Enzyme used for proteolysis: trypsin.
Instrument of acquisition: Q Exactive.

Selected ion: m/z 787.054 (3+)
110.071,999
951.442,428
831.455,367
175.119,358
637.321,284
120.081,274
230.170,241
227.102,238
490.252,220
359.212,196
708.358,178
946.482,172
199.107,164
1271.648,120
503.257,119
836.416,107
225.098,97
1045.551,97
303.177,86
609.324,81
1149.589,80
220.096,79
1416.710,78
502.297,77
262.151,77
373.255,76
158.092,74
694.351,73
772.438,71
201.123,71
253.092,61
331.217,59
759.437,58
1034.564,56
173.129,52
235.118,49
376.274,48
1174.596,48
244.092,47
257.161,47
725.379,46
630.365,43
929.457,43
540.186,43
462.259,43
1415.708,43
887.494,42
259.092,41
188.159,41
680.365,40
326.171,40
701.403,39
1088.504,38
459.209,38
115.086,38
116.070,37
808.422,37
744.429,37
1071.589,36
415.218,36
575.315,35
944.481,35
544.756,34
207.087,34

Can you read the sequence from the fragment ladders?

Since the precursor at m/z 787.054 has charge 3+, its neutral mass is 2358.140 Da.

y series, C-terminal residue first, counted from water plus a proton (19.018):
y1 175.119: +156.101 = R
y3 373.255: +198.136 = maybe V + V
y4 502.297: +129.042 = E
y6 744.429: +242.132 = possibly E + L/I
y7 831.455: +87.026 = S
y8 946.482: +115.027 = maybe D
y9 1045.551: +99.069 = V
y10 1174.596: +129.045 = E
y11 1271.648: +97.052 = P
From the final y ion to the full peptide (MH+): 1087.50 = a gap, left open

b fragments, read from the N-terminus, starting with one proton (1.007):
b1 359.212: +358.205 = E with the terminal +229.16
b2 490.252: +131.040 = M
b3 637.321: +147.069 = F
b4 708.358: +71.037 = A
b5 836.416: +128.058 = Q
b6 951.442: +115.026 = D
b7 1088.504: +137.062 = H

Partial sequence: [TMT6plex]-EMFAQDHPEV[gap 115.027]S[gap 242.132]E[gap 198.136]R.

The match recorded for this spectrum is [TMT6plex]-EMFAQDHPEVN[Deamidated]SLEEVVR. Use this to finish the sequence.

115.027 = N[Deamidated] (calculated 115.027)
242.132 = LE (calculated 242.127)
198.136 = VV (calculated 198.137)
The peptide's calculated mass is 2358.136 Da.

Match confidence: 99%
Interpreted peaks:
175.119 → y1
373.255 → y3
502.297 → y4
744.429 → y6
831.455 → y7
946.482 → y8
1045.551 → y9
1174.596 → y10
1271.648 → y11
359.212 → b1
490.252 → b2
637.321 → b3
708.358 → b4
836.416 → b5
951.442 → b6
1088.504 → b7
544.756 → b7^2+
158.092 → y1-NH3
257.161 → y2-NH3
929.457 → y8-NH3
331.217 → a1
462.259 → a2
609.324 → a3
680.365 → a4
808.422 → a5
173.129 → internal SL-CO
199.107 → internal PE-CO
201.123 → internal SL
225.098 → internal DH-CO
227.102 → internal PE
235.118 → internal HP
244.092 → internal QD
253.092 → internal DH
259.092 → internal EE
326.171 → internal PEV
415.218 → internal VN[Deamidated]SL
459.209 → internal SLEE
110.071 → imm(H)
120.081 → imm(F)
230.170 → whole tag